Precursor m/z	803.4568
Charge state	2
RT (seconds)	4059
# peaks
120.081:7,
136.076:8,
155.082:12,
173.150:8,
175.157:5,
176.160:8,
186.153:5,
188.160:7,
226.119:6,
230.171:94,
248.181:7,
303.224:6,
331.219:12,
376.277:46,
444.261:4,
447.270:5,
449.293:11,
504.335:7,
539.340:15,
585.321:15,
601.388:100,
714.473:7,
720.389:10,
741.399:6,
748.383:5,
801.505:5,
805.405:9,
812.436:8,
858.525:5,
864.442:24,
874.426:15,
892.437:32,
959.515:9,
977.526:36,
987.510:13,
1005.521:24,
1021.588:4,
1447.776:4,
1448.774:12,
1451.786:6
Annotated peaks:
376.28: y1 +K[TMT6plex]
504.34: y2 +Q
601.39: y3 +P
714.47: y4 +L
801.51: y5 +S
858.53: y6 +G
1021.59: y7 +Y
331.22: b1 +[TMT6plex]-T
585.32: b3 +TH[Oxidation]
748.38: b4 +Y
805.41: b5 +G
892.44: b6 +S
1005.52: b7 +L
874.43: b6-H2O
987.51: b7-H2O
303.22: a1
720.39: a4
864.44: a6
977.53: a7
226.12: internal PQ
136.08: Imm-Y
230.17: whole tag
Match: [TMT6plex]-TTH[Oxidation]YGSLPQK[TMT6plex]
Estimated confidence: moderate

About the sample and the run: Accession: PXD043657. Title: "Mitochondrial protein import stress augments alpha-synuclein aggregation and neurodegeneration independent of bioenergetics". Sample: Mus musculus. Experimental condition: material: spinal cord, Triton X-100 insoluble fraction; extract: 0.5% Triton X-100 insoluble fraction. For digestion, trypsin was used. Instrument of acquisition: Orbitrap Fusion Lumos.